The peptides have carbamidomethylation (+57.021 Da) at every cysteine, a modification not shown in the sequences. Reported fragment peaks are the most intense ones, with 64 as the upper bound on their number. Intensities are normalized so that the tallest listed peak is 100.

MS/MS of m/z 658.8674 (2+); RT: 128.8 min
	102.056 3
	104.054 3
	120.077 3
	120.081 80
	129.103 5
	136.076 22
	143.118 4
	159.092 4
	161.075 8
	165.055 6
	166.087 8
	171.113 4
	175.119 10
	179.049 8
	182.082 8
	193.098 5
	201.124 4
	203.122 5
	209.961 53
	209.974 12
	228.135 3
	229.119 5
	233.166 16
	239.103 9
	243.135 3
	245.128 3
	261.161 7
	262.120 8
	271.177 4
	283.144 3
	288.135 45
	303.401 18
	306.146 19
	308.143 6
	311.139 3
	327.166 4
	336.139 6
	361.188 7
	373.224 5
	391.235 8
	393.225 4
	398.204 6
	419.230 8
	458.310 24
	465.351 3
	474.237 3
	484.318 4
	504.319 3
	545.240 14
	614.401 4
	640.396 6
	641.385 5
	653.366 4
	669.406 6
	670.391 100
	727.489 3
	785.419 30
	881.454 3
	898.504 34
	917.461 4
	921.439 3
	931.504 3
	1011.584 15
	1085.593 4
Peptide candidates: {"GTFIIDPN[Deamidated]GILR": 0.98}
Modifications: deamidation on N8 | Elemental formula: C60H97N15O18 | Monoisotopic mass: 1315.7136 Da | Error: +5.0 ppm | Intensity explained: 58% | From protein: Thioredoxin-dependent peroxide reductase, mitochondrial (Prx3, Q9VEJ0) | Location: 162-173 | Protein's organism: Drosophila melanogaster | Precursor neutral mass: 1315.720 Da
Assigned peaks: 670.391 [y6], 120.081 [imm. F], 288.135 [b3-H2O], 898.504 [y8], 785.419 [y7], 458.310 [y4], 306.146 [b3], 233.166 [FI-CO internal], 1011.584 [y9], 175.119 [y1], 391.235 [a4], 419.230 [b4], 261.161 [FI internal], 229.119 [ID internal], 201.124 [ID-CO internal], 271.177 [y2-NH3], 653.366 [y6-NH3], 143.118 [GI-CO internal], 171.113 [GI internal]

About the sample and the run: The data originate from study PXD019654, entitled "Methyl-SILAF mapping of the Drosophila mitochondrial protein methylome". The sample was prepared from Drosophila melanogaster. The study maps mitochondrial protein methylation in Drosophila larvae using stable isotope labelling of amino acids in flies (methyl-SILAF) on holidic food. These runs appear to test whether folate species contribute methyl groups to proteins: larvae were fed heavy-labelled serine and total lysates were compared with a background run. Protein digestion was performed with trypsin. Fragmentation method: HCD.